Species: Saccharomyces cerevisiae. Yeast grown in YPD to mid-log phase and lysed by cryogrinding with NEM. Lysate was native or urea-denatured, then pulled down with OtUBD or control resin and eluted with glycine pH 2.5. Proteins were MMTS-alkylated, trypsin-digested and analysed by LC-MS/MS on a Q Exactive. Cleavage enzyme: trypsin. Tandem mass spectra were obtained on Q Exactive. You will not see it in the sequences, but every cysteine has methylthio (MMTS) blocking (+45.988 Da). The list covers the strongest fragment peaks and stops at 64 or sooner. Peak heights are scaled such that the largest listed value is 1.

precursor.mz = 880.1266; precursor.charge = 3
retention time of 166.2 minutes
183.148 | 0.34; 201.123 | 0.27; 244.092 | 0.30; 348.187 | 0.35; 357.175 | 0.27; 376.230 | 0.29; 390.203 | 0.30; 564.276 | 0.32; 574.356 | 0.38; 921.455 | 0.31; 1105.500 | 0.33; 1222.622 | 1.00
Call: NELEFLKESNVISGDIFELINSK
Confidence: tentative
Other candidates: none close
Marked peaks:
1222.622,y(11)
574.356,y(5)
348.187,y(3)
390.203,int(LEF)
244.092,b(2)
357.175,b(3)
201.123,int(IS)